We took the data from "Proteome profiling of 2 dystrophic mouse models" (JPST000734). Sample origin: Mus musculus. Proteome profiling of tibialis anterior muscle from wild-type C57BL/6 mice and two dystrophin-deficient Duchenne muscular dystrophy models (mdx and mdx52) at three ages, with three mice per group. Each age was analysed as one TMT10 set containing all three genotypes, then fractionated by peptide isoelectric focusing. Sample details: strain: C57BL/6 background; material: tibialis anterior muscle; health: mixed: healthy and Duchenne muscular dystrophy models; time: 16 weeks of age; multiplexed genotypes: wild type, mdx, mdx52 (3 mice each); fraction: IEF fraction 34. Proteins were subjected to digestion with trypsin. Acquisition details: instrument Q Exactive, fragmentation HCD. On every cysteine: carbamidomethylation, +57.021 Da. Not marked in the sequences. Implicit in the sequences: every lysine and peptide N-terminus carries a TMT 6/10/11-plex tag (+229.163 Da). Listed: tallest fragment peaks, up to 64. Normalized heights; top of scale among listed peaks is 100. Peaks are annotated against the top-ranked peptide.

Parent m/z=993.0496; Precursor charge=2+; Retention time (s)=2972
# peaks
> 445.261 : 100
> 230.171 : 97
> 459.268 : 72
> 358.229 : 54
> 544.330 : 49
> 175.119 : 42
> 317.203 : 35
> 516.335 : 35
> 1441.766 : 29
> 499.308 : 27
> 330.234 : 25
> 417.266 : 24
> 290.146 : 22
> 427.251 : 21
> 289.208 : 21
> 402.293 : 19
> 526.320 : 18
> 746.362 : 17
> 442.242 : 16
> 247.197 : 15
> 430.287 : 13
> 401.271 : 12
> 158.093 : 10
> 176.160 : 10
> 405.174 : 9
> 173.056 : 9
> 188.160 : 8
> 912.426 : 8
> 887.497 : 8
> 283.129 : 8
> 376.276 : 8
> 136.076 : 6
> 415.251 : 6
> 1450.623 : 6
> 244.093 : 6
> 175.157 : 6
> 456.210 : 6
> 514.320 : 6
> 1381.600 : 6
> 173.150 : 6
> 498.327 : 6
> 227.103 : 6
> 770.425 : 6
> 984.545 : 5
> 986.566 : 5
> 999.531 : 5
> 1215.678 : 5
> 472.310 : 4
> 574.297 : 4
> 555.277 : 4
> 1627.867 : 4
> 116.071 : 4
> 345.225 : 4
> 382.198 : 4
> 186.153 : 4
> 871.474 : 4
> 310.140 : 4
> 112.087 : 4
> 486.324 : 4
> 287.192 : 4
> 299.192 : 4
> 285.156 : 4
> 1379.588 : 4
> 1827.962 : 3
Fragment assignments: y1 +R = 175.12, y3 +GL = 345.23, y4 +N = 459.27, y5 +D = 574.30, y8 +SIL = 887.50, y9 +V = 986.57, y11 +TQ = 1215.68, y13 +PE = 1441.77, y15 +SV = 1627.87, b1 +Q = 358.23, b2 +S = 445.26, b3 +V = 544.33, b5 +PE = 770.43, b6 +T = 871.47, b7 +Q = 999.53, y1-NH3 = 158.09, y4-NH3 = 442.24, b2-H2O = 427.25, b3-H2O = 526.32, a1 = 330.23, a2 = 417.27, a3 = 516.34, int PE = 227.10, int NGL = 285.16, int PETQ = 456.21, int PETQV = 555.28, imm(R-NH3) = 112.09, intact tag = 230.17
Best hit: QSVPETQVSILDNGLR - 99%
PTMs: only the fixed ones
Formula: C82[13C]4H146N23[15N]O29
Calculated monoisotopic mass: 1984.0792 Da
Explained intensity: 66%
Bond coverage: 11 of 15
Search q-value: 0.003
Organism: Mus musculus
Precursor neutral mass: 1984.085 Da
Cleavage: one end was not made by the enzyme